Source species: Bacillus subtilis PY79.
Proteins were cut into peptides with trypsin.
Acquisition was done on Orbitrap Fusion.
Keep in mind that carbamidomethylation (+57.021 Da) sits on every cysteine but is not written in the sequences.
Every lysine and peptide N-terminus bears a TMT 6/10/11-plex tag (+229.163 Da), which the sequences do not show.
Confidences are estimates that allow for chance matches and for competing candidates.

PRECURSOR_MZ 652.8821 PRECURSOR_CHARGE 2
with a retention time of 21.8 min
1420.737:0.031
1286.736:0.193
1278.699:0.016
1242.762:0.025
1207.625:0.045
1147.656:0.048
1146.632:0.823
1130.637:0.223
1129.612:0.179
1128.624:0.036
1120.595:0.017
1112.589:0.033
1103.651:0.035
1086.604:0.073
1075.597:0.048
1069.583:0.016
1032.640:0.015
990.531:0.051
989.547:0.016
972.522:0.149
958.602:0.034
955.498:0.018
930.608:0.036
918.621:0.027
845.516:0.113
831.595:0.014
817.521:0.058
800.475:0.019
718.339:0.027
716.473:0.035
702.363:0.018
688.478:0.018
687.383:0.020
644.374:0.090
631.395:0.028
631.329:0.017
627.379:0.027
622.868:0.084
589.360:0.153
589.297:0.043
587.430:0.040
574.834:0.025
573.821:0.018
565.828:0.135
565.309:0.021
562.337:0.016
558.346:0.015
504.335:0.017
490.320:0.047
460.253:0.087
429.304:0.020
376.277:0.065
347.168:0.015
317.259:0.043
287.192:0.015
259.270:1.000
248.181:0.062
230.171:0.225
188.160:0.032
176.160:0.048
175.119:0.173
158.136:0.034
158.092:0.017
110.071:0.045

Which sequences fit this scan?
1. KEELGDR, 99%

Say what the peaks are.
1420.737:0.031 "?"
1286.736:0.193 "?"
1278.699:0.016 "?"
1242.762:0.025 "?"
1207.625:0.045 "?"
1147.656:0.048 "?"
1146.632:0.823 "?"
1130.637:0.223 "?"
1129.612:0.179 "?"
1128.624:0.036 "?"
1120.595:0.017 "?"
1112.589:0.033 "?"
1103.651:0.035 "?"
1086.604:0.073 "?"
1075.597:0.048 "?"
1069.583:0.016 "?"
1032.640:0.015 "?"
990.531:0.051 "?"
989.547:0.016 "?"
972.522:0.149 "?"
958.602:0.034 "b4"
955.498:0.018 "?"
930.608:0.036 "a4"
918.621:0.027 "?"
845.516:0.113 "b3"
831.595:0.014 "?"
817.521:0.058 "a3"
800.475:0.019 "?"
718.339:0.027 "y6"
716.473:0.035 "b2"
702.363:0.018 "?"
688.478:0.018 "a2"
687.383:0.020 "?"
644.374:0.090 "prec-NH3^2"
631.395:0.028 "?"
631.329:0.017 "?"
627.379:0.027 "?"
622.868:0.084 "?"
589.360:0.153 "?"
589.297:0.043 "y5"
587.430:0.040 "b1"
574.834:0.025 "?"
573.821:0.018 "?"
565.828:0.135 "b6^2"
565.309:0.021 "?"
562.337:0.016 "?"
558.346:0.015 "?"
504.335:0.017 "?"
490.320:0.047 "?"
460.253:0.087 "y4"
429.304:0.020 "?"
376.277:0.065 "?"
347.168:0.015 "y3"
317.259:0.043 "?"
287.192:0.015 "?"
259.270:1.000 "?"
248.181:0.062 "?"
230.171:0.225 "whole tag"
188.160:0.032 "?"
176.160:0.048 "?"
175.119:0.173 "y1"
158.136:0.034 "?"
158.092:0.017 "y1-NH3"
110.071:0.045 "?"

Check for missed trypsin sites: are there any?
1, namely after K1.